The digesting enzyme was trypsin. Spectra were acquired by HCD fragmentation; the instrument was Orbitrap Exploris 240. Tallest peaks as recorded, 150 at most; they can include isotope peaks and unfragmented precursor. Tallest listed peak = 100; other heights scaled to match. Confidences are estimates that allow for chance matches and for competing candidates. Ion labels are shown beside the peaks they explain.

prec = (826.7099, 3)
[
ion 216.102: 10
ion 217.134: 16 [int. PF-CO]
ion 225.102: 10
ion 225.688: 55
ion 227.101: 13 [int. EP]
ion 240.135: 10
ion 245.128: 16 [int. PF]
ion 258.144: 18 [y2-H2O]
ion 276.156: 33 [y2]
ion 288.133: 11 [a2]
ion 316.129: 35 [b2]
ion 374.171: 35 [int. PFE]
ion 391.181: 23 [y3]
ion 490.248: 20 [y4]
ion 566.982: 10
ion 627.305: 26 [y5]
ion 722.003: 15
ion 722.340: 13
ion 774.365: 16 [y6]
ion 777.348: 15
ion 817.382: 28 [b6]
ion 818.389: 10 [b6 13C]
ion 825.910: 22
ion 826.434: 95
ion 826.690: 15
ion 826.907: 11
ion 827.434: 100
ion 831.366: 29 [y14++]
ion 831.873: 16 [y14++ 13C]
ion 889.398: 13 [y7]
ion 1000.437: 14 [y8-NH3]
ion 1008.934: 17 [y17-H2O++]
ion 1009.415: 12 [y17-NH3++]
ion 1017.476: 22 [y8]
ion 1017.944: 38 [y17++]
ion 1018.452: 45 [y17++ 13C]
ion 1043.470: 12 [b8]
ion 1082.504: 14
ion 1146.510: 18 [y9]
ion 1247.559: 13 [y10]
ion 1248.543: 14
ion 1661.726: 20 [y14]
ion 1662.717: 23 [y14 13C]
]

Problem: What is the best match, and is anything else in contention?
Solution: WEKPFEPESTTEQDFHVDEK (confident)

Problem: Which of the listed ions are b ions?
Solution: b2, b6 and b8.